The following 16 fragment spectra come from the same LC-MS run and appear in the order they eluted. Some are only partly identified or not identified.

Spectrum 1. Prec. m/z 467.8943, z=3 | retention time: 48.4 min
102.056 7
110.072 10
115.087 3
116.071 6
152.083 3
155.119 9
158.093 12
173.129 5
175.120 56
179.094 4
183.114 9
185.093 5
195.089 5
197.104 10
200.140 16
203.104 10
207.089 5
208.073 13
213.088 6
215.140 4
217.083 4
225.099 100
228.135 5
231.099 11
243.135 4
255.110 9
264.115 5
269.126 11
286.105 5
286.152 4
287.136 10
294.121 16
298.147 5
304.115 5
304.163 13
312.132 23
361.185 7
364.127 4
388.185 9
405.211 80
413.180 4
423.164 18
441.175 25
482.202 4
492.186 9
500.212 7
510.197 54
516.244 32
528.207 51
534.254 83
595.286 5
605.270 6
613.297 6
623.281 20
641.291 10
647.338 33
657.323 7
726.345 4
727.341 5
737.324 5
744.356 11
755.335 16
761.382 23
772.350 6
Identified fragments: 175.120 = y1, 304.163 = y2, 405.211 = y3, 534.254 = y4, 647.338 = y5, 761.382 = y6, 225.099 = b2, 312.132 = b3, 441.175 = b4, 528.207 = b5, 641.291 = b6, 755.335 = b7, 158.093 = y1-NH3, 286.152 = y2-H2O, 287.136 = y2-NH3, 388.185 = y3-NH3, 516.244 = y4-H2O, 744.356 = y6-NH3, 207.089 = b2-H2O, 294.121 = b3-H2O, 423.164 = b4-H2O, 510.197 = b5-H2O, 623.281 = b6-H2O, 737.324 = b7-H2O, 605.270 = b11-H2O++, 197.104 = a2, 413.180 = a4, 500.212 = a5, 613.297 = a6, 727.341 = a7, 200.140 = int. IN-CO, 203.104 = int. ET-CO, 213.088 = int. ET-H2O, 215.140 = int. IE-CO, 217.083 = int. SE, 228.135 = int. IN, 231.099 = int. ET, 243.135 = int. IE, 286.105 = int. SES-H2O, 304.115 = int. SES, 102.056 = imm. E, 110.072 = imm. H
Possible peptides:
  SHSESINIETER, confident
Theoretical neutral mass: 1400.6532 Da

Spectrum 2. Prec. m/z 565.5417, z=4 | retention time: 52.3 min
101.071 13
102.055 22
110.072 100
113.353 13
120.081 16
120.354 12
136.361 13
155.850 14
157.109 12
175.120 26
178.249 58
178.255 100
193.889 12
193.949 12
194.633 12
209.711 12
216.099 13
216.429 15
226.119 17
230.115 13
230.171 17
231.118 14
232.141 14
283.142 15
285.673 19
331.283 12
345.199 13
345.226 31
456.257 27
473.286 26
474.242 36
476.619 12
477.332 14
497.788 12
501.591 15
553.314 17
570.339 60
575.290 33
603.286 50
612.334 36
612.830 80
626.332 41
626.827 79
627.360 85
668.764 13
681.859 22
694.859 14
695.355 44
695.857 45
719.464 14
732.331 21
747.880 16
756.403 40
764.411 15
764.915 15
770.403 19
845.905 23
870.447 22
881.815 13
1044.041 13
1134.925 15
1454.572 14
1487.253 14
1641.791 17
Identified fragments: 175.120 = y1, 232.141 = y2, 345.226 = y3, 473.286 = y4, 570.339 = y5, 285.673 = y5++, 627.360 = y6, 756.403 = y7, 870.447 = y8, 764.411 = y14++, 345.199 = b1, 474.242 = b2, 603.286 = b3, 732.331 = b4, 626.827 = b9++, 695.355 = b10++, 157.109 = y1-H2O, 456.257 = y4-NH3, 553.314 = y5-NH3, 575.290 = a3, 226.119 = int. PQ, 283.142 = int. GPQ, 101.071 = imm. Q, 102.055 = imm. E, 110.072 = imm. H, 230.171 = intact tag, 695.857 = b10++ iso1, 764.915 = y14++ iso1
Possible peptides:
  (tmt)-DEEQ(deam)PARPVHNEGPQIGR, confident
Theoretical neutral mass: 2258.1243 Da

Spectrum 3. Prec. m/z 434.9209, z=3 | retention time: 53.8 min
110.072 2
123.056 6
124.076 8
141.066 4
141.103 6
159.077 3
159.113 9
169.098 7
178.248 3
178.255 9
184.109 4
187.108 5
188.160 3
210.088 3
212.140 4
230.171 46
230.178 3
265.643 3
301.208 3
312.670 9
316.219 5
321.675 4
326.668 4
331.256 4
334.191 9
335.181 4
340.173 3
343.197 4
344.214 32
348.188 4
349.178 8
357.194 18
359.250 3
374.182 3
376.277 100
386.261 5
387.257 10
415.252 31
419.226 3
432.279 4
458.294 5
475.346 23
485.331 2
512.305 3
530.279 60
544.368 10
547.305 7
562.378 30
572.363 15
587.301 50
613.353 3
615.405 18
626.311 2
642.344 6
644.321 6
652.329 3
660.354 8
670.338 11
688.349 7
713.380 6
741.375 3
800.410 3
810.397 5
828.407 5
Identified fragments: 376.277 = y1, 475.346 = y2, 562.378 = y3, 344.214 = b1, 415.252 = b2, 530.279 = b3, 587.301 = b4, 670.338 = b5, 741.375 = b6, 828.407 = b7, 359.250 = y1-NH3, 544.368 = y3-H2O, 615.405 = y4-H2O, 652.329 = b5-H2O, 810.397 = b7-H2O, 316.219 = a1, 387.257 = a2, 642.344 = a5, 713.380 = a6, 800.410 = a7, 123.056 = int. GT(-h2o)-H2O, 141.066 = int. GT(-h2o), 159.077 = int. AS, 159.113 = int. SV-CO, 169.098 = int. SV-H2O, 187.108 = int. SV, 230.171 = intact tag
Possible peptides:
  (tmt)-NADGT(-h2o)ASVK(tmt), possible
  (tmt)-NADGTAS(-h2o)VK(tmt), unlikely
The peaks do not settle the modification site.

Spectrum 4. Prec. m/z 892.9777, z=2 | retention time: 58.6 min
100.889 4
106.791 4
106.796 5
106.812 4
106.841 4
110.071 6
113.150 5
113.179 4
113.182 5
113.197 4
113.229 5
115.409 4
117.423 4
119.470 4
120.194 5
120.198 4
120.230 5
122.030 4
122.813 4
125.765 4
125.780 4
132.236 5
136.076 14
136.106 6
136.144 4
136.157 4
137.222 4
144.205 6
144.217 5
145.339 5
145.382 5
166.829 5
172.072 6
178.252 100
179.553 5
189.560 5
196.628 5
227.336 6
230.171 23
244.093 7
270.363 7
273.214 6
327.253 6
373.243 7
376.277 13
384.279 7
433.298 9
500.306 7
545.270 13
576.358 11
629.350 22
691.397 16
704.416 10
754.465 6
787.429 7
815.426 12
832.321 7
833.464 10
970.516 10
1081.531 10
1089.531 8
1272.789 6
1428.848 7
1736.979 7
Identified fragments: 376.277 = y1, 576.358 = y3, 704.416 = y4, 833.464 = y5, 970.516 = y6, 500.306 = b3, 629.350 = b4, 815.426 = b5, 1081.531 = b7, 273.214 = a1, 787.429 = a5, 110.071 = imm. H, 230.171 = intact tag
Possible peptides:
  (tmt)-AQAEWHEQAQ(deam)K(tmt), confident
Theoretical neutral mass: 1783.9259 Da

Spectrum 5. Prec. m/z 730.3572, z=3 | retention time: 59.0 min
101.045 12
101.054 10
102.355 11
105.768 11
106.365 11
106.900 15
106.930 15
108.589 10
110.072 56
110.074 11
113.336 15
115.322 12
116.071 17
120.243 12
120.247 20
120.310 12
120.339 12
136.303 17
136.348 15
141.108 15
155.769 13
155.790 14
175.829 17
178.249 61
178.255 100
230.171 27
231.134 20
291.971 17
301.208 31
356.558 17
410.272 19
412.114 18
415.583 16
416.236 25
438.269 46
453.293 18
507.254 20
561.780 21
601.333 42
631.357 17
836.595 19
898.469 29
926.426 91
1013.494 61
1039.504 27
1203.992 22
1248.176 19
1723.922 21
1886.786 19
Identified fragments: 926.426 = y7, 1039.504 = y8, 301.208 = b1, 438.269 = b2, 601.333 = b3, 898.469 = b6, 1013.494 = b7, 507.254 = b7++, 410.272 = a2, 110.072 = imm. H, 230.171 = intact tag
Possible peptides:
  (tmt)-AHYPAEDHLTEQEYTR, probable
Theoretical neutral mass: 2188.0388 Da

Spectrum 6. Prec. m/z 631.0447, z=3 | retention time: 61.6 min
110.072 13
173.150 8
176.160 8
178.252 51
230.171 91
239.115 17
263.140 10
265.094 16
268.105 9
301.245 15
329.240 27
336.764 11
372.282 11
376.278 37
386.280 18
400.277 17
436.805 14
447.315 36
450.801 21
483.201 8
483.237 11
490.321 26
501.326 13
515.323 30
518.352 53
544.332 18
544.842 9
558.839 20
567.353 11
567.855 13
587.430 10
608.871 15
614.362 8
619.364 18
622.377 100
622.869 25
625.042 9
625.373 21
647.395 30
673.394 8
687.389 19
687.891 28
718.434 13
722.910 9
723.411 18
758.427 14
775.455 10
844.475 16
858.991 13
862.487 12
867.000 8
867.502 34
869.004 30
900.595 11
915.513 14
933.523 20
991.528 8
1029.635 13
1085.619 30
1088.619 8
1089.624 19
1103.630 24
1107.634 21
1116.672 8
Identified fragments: 376.278 = y1, 447.315 = y2, 518.352 = y3, 647.395 = y4, 775.455 = y5, 862.487 = y6, 991.528 = y7, 587.430 = b1, 386.280 = b3++, 900.595 = b4, 450.801 = b4++, 1029.635 = b5, 515.323 = b5++, 1116.672 = b6, 558.839 = b6++, 622.869 = b7++, 687.389 = b8++, 722.910 = b9++, 758.427 = b10++, 501.326 = y3-NH3, 844.475 = y6-H2O, 614.362 = b7-NH3++, 625.042 = precursor-H2O+++, 625.373 = precursor-NH3+++, 230.171 = intact tag, 687.891 = b8++ iso1
Possible peptides:
  (tmt)-K(tmt)LAEQ(deam)SQEAAK(tmt), confident
Theoretical neutral mass: 1890.1031 Da

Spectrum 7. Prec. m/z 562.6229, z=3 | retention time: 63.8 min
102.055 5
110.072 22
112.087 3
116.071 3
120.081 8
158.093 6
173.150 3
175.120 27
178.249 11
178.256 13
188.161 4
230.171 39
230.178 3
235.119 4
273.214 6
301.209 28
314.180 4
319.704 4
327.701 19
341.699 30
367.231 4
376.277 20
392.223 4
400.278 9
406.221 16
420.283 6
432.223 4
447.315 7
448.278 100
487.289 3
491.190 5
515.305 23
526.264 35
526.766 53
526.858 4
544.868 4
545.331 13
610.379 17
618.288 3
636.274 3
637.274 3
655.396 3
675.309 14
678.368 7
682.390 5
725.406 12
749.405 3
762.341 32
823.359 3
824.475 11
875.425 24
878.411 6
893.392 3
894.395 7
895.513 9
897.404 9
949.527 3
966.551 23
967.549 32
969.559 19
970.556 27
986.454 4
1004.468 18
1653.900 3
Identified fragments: 175.120 = y1, 432.223 = y3, 618.288 = y5, 675.309 = y6, 762.341 = y7, 875.425 = y8, 1004.468 = y9, 301.209 = b1, 448.278 = b2, 545.331 = b3, 682.390 = b4, 341.699 = b4++, 406.221 = b5++, 158.093 = y1-NH3, 986.454 = y9-H2O, 273.214 = a1, 420.283 = a2, 235.119 = int. PH, 102.055 = imm. E, 110.072 = imm. H, 112.087 = imm. R-NH3, 120.081 = imm. F, 230.171 = intact tag
Possible peptides:
  (tmt)-AFPHELSGGEQQ(deam)R, likely
  (tmt)-AFPHELSGGEQ(deam)QR, unlikely
The peaks do not settle the modification site.

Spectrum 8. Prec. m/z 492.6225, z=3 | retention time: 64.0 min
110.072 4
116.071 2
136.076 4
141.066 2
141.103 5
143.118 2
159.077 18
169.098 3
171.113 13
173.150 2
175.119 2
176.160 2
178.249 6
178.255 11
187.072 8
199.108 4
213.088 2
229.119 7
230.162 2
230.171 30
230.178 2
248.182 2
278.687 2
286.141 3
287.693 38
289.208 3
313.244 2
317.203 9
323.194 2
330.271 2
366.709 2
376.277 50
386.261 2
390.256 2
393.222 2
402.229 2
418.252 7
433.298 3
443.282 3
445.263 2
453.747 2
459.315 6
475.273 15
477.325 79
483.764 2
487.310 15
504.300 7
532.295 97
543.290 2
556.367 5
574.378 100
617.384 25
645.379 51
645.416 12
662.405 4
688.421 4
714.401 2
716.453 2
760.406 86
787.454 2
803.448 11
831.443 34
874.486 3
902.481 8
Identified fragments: 376.277 = y1, 477.325 = y2, 574.378 = y3, 287.693 = y3++, 645.416 = y4, 716.453 = y5, 317.203 = b1, 418.252 = b2, 475.273 = b3, 532.295 = b4, 645.379 = b5, 760.406 = b6, 831.443 = b7, 902.481 = b8, 459.315 = y2-H2O, 230.162 = y2-H2O++, 556.367 = y3-H2O, 278.687 = y3-H2O++, 289.208 = a1, 390.256 = a2, 504.300 = a4, 617.384 = a5, 803.448 = a7, 874.486 = a8, 141.066 = int. TG-H2O, 141.103 = int. AP-CO, 143.118 = int. GL-CO, 159.077 = int. TG, 169.098 = int. AP, 171.113 = int. GL, 187.072 = int. N(deam)A, 199.108 = int. PT, 229.119 = int. LN(deam), 286.141 = int. GLN(deam), 230.171 = intact tag
Possible peptides:
  (tmt)-STGGLN(deam)AAPTK(tmt), confident
Theoretical neutral mass: 1474.8397 Da

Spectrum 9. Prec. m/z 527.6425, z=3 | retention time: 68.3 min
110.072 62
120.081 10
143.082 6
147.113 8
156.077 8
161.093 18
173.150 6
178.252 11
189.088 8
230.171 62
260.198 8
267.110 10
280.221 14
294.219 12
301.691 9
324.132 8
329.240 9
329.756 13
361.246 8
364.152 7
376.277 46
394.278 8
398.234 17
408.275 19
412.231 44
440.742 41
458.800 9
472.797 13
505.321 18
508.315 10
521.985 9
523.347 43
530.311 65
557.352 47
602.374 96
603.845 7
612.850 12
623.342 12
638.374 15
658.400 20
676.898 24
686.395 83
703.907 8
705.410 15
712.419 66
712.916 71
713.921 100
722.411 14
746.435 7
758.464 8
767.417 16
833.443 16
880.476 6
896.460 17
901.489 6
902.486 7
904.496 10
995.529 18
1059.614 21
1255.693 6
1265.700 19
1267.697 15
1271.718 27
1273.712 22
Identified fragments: 376.277 = y1, 505.321 = y2, 602.374 = y3, 301.691 = y3++, 758.464 = y5, 329.240 = b1, 557.352 = b3, 686.395 = b4, 412.231 = b5++, 880.476 = b6, 440.742 = b6++, 658.400 = a4, 324.132 = int. EHG, 110.072 = imm. H, 230.171 = intact tag
Possible peptides:
  (tmt)-VIN(deam)EHGVPEK(tmt), confident
Theoretical neutral mass: 1579.8976 Da

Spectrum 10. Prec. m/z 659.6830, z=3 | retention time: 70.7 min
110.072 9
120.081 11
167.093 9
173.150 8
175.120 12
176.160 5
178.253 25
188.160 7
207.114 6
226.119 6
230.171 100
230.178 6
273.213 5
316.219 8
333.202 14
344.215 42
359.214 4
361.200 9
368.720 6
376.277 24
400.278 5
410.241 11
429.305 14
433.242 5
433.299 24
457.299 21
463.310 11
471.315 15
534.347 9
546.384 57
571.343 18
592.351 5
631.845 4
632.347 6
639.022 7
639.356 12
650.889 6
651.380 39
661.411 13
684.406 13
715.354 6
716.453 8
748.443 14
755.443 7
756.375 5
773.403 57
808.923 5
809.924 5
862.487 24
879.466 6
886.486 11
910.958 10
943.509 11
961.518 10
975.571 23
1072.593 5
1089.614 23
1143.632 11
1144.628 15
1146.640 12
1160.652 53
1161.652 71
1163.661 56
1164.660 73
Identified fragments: none made
Possible peptides: no reliable match

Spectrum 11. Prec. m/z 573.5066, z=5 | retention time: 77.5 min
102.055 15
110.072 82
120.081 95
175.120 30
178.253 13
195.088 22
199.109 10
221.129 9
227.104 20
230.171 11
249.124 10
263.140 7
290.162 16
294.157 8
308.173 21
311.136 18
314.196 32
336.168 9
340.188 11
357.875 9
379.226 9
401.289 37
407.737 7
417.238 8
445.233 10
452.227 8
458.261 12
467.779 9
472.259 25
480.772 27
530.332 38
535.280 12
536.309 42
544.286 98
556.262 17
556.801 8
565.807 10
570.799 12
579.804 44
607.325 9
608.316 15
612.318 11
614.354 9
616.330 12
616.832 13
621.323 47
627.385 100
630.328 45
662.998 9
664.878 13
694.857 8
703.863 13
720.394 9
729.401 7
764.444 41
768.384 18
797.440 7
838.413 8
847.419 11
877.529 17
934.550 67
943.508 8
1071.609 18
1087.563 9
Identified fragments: none made
Possible peptides: unidentified

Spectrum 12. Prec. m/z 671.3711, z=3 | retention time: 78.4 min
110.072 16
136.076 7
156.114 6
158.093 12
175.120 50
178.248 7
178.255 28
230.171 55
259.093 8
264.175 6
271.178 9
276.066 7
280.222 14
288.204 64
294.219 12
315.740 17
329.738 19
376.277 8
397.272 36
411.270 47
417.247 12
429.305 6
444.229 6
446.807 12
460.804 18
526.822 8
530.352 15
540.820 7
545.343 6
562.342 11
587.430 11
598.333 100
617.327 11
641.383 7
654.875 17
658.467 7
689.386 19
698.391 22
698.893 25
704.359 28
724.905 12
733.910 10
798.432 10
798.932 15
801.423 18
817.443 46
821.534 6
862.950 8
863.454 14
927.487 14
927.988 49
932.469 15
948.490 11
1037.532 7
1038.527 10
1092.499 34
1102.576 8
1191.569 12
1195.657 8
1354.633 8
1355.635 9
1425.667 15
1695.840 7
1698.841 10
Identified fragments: 175.120 = y1, 288.204 = y2, 417.247 = y3, 617.327 = y5, 704.359 = y6, 817.443 = y7, 932.469 = y8, 1092.499 = y9, 1191.569 = y10, 1354.633 = y11, 1425.667 = y12, 587.430 = b1, 294.219 = b1++, 658.467 = b2, 329.738 = b2++, 821.534 = b3, 411.270 = b3++, 460.804 = b4++, 540.820 = b5++, 1195.657 = b6, 598.333 = b6++, 654.875 = b7++, 698.391 = b8++, 733.910 = b9++, 798.432 = b10++, 862.950 = b11++, 158.093 = y1-NH3, 271.178 = y2-NH3, 689.386 = b8-H2O++, 724.905 = b9-H2O++, 259.093 = int. EE, 276.066 = int. C(cam)D, 136.076 = imm. Y, 230.171 = intact tag, 698.893 = b8++ iso1, 798.932 = b10++ iso1, 863.454 = b11++ iso1, 1355.635 = y11 iso1
Possible peptides:
  (tmt)-K(tmt)AYVC(cam)DLSAEEIR, confident
Theoretical neutral mass: 2011.0814 Da

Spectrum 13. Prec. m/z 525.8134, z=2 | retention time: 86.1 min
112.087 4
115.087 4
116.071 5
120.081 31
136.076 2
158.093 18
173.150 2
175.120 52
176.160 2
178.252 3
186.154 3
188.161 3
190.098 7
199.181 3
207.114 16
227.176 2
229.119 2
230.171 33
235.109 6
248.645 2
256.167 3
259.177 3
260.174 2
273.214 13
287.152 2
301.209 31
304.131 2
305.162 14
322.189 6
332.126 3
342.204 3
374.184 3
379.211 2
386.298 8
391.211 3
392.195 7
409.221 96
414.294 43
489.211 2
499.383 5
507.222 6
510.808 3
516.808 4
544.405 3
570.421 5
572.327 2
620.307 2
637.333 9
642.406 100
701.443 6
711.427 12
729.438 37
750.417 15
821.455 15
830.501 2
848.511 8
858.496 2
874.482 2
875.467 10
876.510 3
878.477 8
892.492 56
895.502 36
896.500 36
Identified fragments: 175.120 = y1, 322.189 = y2, 409.221 = y3, 637.333 = y5, 750.417 = y6, 301.209 = b1, 414.294 = b2, 642.406 = b4, 729.438 = b5, 876.510 = b6, 158.093 = y1-NH3, 305.162 = y2-NH3, 391.211 = y3-H2O, 392.195 = y3-NH3, 507.222 = y4-NH3, 620.307 = y5-NH3, 711.427 = b5-H2O, 858.496 = b6-H2O, 273.214 = a1, 386.298 = a2, 499.383 = a3, 701.443 = a5, 848.511 = a6, 516.808 = precursor-H2O++, 199.181 = int. LI-CO, 207.114 = int. SF-CO, 227.176 = int. LI, 229.119 = int. ID, 235.109 = int. SF, 342.204 = int. LID, 112.087 = imm. R-NH3, 120.081 = imm. F, 230.171 = intact tag
Possible peptides:
  (tmt)-ALIDSFR, probable
Theoretical neutral mass: 1049.6072 Da

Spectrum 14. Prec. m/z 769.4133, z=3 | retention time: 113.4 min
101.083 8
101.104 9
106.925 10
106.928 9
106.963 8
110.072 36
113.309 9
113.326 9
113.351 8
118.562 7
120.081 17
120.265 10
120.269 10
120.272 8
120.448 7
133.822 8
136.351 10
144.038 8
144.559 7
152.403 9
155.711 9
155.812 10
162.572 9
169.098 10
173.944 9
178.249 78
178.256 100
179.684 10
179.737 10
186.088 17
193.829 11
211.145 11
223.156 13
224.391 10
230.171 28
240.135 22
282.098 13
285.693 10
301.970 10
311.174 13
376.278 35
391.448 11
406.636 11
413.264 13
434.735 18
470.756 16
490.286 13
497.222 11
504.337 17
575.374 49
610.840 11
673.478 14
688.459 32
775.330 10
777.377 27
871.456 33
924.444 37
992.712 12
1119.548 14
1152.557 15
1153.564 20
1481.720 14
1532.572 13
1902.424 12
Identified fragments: 376.278 = y1, 504.337 = y2, 575.374 = y3, 688.459 = y4, 413.264 = y5++, 777.377 = b4, 924.444 = b5, 1152.557 = b7, 1481.720 = b10, 110.072 = imm. H, 120.081 = imm. F, 230.171 = intact tag, 1153.564 = b7 iso1
Possible peptides:
  (tmt)-ENW(kyn)NFVETVEHLAQK(tmt), probable
Theoretical neutral mass: 2305.2108 Da

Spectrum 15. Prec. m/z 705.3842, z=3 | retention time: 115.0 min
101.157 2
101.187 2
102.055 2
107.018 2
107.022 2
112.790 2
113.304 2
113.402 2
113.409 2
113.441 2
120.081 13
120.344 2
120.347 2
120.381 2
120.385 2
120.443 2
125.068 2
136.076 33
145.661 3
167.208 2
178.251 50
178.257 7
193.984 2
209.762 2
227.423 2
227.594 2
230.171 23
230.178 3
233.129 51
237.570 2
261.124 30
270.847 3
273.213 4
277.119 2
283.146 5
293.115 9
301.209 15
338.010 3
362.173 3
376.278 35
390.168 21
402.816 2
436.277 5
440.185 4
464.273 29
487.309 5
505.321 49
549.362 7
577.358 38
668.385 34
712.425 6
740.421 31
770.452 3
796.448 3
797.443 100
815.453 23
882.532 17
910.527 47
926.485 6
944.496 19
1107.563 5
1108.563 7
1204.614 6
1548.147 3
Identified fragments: 376.278 = y1, 505.321 = y2, 668.385 = y3, 815.453 = y4, 944.496 = y5, 1107.563 = y6, 1204.614 = y7, 301.209 = b1, 464.273 = b2, 577.358 = b3, 740.421 = b4, 797.443 = b5, 910.527 = b6, 487.309 = y2-H2O, 926.485 = y5-H2O, 273.213 = a1, 436.277 = a2, 549.362 = a3, 712.425 = a4, 882.532 = a6, 233.129 = int. PY-CO, 261.124 = int. PY, 277.119 = int. EF, 293.115 = int. YE, 390.168 = int. PYE, 440.185 = int. YEF, 102.055 = imm. E, 120.081 = imm. F, 136.076 = imm. Y, 230.171 = intact tag
Possible peptides:
  (tmt)-AYLYGLPYEFYEK(tmt), confident
Theoretical neutral mass: 2113.1178 Da

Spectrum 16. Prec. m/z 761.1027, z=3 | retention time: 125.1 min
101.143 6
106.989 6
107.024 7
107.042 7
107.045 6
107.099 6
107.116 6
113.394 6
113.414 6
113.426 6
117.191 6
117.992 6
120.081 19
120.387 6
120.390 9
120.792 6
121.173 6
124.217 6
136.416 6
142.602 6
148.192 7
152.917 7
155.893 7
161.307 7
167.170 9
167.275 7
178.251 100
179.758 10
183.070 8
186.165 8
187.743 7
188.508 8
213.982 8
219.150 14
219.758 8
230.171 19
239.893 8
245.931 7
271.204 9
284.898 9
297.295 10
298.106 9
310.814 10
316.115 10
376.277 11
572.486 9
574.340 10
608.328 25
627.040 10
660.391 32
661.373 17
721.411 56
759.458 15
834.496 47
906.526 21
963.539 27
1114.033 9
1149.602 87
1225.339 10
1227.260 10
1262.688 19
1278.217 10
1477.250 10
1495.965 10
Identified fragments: 376.277 = y1, 660.391 = y4, 759.458 = y5, 906.526 = y6, 608.328 = b3, 721.411 = b4, 834.496 = b5, 963.539 = b6, 1149.602 = b8, 1262.688 = b9, 574.340 = y3-NH3, 298.106 = int. EEG-H2O, 316.115 = int. EEG, 120.081 = imm. F, 230.171 = intact tag
Possible peptides:
  (tmt)-NYTLLEEGLIFVS(-h2o)NTK(tmt), likely
  (tmt)-NYTLLEEGLIFVSNT(-h2o)K(tmt), unlikely
The peaks do not settle the modification site.

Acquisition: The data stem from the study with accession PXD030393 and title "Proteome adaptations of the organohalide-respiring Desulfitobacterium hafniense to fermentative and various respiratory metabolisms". The sample was prepared from Desulfitobacterium hafniense DCB-2. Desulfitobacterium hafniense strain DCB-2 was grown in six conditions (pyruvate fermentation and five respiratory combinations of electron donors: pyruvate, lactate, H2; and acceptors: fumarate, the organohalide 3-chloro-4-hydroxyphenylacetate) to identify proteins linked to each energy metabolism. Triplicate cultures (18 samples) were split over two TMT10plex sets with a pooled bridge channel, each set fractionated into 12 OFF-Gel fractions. The sample: strain: DCB-2; material: cells; extract: OFF-Gel peptide fraction; fraction: 03. Proteins were proteolysed with trypsin. Tandem mass spectra were obtained on Orbitrap Fusion Lumos by means of HCD fragmentation.